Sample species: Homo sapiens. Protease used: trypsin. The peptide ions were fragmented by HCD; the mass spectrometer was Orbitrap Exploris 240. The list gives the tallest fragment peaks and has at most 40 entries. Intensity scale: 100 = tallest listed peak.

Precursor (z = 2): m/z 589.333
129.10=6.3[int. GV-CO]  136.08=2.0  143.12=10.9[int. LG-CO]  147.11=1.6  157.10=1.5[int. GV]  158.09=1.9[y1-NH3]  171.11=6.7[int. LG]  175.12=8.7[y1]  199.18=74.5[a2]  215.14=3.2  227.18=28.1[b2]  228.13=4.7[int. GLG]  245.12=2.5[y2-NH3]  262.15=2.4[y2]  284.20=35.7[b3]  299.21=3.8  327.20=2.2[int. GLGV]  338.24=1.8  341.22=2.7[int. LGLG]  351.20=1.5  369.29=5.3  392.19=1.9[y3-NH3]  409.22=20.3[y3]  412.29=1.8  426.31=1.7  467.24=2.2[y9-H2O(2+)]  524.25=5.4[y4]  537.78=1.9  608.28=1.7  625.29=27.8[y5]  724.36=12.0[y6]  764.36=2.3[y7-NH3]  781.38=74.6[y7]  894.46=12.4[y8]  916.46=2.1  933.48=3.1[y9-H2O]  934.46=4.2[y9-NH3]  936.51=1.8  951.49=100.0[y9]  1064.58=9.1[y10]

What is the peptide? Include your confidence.
LLGLGVTDFSR 0.99